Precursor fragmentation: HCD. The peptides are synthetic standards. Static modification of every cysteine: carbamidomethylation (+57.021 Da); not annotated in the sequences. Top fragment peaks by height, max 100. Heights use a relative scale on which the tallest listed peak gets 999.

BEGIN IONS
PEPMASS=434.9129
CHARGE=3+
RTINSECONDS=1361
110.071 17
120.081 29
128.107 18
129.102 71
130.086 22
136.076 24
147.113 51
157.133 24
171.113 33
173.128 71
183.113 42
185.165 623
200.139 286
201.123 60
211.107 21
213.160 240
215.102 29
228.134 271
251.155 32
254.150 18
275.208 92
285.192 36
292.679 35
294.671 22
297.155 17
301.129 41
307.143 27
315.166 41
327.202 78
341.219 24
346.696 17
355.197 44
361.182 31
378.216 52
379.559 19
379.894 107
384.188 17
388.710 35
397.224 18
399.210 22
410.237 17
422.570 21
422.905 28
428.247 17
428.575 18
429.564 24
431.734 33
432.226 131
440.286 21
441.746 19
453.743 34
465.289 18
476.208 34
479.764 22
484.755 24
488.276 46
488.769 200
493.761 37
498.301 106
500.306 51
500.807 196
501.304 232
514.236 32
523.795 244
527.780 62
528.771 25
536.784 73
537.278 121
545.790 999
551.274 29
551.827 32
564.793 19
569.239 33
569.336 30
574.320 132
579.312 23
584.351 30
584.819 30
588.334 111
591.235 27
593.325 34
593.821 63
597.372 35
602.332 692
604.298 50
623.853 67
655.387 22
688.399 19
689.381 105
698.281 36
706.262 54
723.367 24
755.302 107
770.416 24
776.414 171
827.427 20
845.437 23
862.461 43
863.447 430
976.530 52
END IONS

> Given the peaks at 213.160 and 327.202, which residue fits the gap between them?
The spacing of 114.042 matches asparagine (N), whose residue mass is 114.043.

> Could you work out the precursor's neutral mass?
1301.717 Da, obtained as 3 × (m/z − 1.00728).

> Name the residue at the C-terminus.
Residue: lysine (K).

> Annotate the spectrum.
147.113 [y1], 275.208 [y2], 501.304 [y4], 251.155 [y4++], 588.334 [y5], 294.671 [y5++], 689.381 [y6], 776.414 [y7], 388.710 [y7++], 863.447 [y8], 432.226 [y8++], 976.530 [y9], 488.769 [y9++], 545.790 [y10++], 602.332 [y11++], 213.160 [b2], 327.202 [b3], 440.286 [b4], 129.102 [y1-H2O], 130.086 [y1-NH3], 845.437 [y8-H2O], 479.764 [y9-H2O++], 536.784 [y10-H2O++], 537.278 [y10-NH3++], 593.325 [y11-H2O++], 593.821 [y11-NH3++], 185.165 [a2], 173.128 [int LS-CO], 183.113 [int LS-H2O], 200.139 [int LN-CO], 201.123 [int LS], 228.134 [int LN], 297.155 [int NLS-H2O], 315.166 [int NLS], 341.219 [int LNL], 355.197 [int PEK], 428.247 [int LNLS]

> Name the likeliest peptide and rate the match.
VLNLSSTSPEKK, confident, 99%